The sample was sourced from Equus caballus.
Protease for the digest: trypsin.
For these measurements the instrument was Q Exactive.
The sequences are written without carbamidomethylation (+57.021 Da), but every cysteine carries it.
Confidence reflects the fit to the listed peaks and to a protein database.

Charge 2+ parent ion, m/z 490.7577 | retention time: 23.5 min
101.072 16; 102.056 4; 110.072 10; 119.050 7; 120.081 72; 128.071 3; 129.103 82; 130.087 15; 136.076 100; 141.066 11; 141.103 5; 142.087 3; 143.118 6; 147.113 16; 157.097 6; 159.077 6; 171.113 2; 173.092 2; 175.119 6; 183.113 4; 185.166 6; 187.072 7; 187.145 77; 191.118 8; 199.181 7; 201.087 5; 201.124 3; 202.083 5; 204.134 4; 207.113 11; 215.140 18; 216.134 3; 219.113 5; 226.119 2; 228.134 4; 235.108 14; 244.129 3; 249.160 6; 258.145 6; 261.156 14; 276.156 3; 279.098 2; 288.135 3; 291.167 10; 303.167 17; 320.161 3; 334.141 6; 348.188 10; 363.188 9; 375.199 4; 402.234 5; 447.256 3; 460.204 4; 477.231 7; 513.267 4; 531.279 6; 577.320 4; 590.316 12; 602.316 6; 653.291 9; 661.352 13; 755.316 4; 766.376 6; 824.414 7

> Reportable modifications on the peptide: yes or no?
The answer is no.

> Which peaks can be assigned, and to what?
147.113: y1 +K, 276.156: y2 +E, 363.188: y3 +S, 477.231: y4 +N, 590.316: y5 +L, 661.352: y6 +A, 824.414: y7 +Y, 157.097: b2 +GV, 320.161: b3 +Y, 130.087: y1-NH3, 258.145: y2-H2O, 460.204: y4-NH3, 129.103: a2, 102.056: immonium E, 136.076: immonium Y

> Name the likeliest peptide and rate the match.
GVYALNSEK (confidence 0.99)

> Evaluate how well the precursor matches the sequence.
The m/z should be 490.7560 in theory, so the error is +3.5 ppm.

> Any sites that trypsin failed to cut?
No.

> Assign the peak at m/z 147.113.
m/z 147.113 corresponds to y1, i.e. the last residue (K), charge 1+.

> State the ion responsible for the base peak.
That's immonium Y at m/z 136.076, in other words the immonium ion of tyrosine.